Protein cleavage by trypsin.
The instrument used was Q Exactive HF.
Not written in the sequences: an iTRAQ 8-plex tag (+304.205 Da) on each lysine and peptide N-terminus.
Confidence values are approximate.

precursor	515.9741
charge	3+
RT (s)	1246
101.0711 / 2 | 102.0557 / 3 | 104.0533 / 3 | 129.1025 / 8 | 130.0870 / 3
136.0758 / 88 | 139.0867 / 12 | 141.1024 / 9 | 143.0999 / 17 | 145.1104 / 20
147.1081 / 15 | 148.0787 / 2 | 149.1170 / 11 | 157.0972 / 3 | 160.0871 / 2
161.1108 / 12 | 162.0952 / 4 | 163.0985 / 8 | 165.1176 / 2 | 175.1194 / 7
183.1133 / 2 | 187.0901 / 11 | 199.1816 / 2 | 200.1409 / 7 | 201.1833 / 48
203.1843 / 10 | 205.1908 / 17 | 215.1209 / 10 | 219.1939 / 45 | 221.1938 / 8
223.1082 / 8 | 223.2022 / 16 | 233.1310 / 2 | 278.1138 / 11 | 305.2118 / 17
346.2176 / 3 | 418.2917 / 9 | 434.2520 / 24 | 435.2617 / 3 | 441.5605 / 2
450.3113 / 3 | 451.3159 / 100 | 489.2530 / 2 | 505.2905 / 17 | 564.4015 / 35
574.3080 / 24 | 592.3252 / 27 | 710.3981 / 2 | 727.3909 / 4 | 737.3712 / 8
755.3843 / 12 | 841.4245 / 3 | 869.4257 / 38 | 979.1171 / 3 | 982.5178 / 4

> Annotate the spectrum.
m/z 451.3159: y1 +K
m/z 564.4015: y2 +I
m/z 434.2520: b1 +E
m/z 505.2905: b2 +A
m/z 592.3252: b3 +S
m/z 755.3843: b4 +Y
m/z 869.4257: b5 +N
m/z 982.5178: b6 +L
m/z 574.3080: b3-H2O
m/z 737.3712: b4-H2O
m/z 727.3909: a4
m/z 278.1138: int. YN
m/z 102.0557: imm(E)
m/z 136.0758: imm(Y)
m/z 305.2118: tag ion

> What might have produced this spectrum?
  EASYNLIK: high

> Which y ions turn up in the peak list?
y1 and y2.

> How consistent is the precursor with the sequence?
The mass error is -1.2 ppm, as the calculated m/z is 515.9747.

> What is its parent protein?
Heterochromatin protein 1-binding protein 3 (A0A3Q1EXL8), residues 249 to 256; it is shared, with other genes numbering 1.